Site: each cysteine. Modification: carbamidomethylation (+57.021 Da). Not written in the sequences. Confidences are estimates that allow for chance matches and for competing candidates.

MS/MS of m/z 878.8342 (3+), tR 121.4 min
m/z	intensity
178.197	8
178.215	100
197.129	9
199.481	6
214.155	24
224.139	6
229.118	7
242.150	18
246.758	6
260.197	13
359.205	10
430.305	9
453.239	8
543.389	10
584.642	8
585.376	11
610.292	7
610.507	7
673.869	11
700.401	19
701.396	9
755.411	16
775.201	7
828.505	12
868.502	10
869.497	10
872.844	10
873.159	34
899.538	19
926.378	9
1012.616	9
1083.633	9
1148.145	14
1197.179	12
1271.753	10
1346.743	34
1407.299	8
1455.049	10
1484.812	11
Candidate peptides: {"QLVEIEKVVLHPNYSQVDIGLIK": 0.60}
Precursor neutral mass: 2633.481 Da
Assignments: {"873.159": "parent-NH3 3+", "1346.743": "y12", "214.155": "a2", "242.150": "b2", "260.197": "y2", "1197.179": "y21 2+", "673.869": "y12 2+", "869.497": "y8-NH3 M+1", "1271.753": "b11-NH3", "872.844": "parent-H2O 3+", "868.502": "y8-NH3", "543.389": "y5", "430.305": "y4", "453.239": "b4-NH3", "224.139": "b2-H2O"}

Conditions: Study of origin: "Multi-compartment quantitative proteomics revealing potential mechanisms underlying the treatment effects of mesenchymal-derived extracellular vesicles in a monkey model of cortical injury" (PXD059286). Sample species: Macaca mulatta. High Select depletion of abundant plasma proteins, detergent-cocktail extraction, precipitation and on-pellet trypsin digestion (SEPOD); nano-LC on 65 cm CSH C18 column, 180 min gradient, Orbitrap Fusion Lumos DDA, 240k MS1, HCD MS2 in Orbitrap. Conditions of this sample: material: depleted plasma; health: cortical injury of primary motor cortex; time: 14 days after injury (before second infusion). Protease for the digest: trypsin. Setup: Orbitrap Fusion Lumos, HCD.